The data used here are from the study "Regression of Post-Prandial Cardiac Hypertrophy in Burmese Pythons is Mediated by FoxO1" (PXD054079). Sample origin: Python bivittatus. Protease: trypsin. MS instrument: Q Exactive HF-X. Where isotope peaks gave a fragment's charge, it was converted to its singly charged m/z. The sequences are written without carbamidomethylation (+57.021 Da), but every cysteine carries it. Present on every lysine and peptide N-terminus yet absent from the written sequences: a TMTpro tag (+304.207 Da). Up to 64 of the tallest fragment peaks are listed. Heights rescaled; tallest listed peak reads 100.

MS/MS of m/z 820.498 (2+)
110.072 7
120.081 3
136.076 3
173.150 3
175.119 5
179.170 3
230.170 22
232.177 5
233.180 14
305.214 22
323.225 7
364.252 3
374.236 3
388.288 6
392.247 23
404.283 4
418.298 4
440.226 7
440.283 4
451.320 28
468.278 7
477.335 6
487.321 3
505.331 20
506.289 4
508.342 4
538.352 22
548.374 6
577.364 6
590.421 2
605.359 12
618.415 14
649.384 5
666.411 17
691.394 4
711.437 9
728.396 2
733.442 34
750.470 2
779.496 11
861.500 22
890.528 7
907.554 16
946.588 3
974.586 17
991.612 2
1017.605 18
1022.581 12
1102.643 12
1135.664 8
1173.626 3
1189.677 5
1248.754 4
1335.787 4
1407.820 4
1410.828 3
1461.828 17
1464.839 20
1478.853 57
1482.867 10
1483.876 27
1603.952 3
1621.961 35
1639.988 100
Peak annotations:
mz,ion
1639.988,prec
733.442,b4
451.320,y1
392.247,b1
538.352,y2
305.214,intact tag
861.500,b5
505.331,b2
666.411,y3
974.586,b6
907.554,y5
618.415,b3
1102.643,b7
1022.581,y6
779.496,y4
1135.664,y7
890.528,y5-NH3
477.335,a2
649.384,y3-NH3
1189.677,b8
1248.754,y8
364.252,a1
946.588,a6
487.321,b2-H2O
590.421,a3
Best candidate: SIIDQLQSK (confidence 99%)
Mods: only the fixed ones | Molecular formula: C60[13C]14H128N14[15N]4O22 | Calculated monoisotopic mass: 1638.9802 Da | Share of listed intensity explained: 54%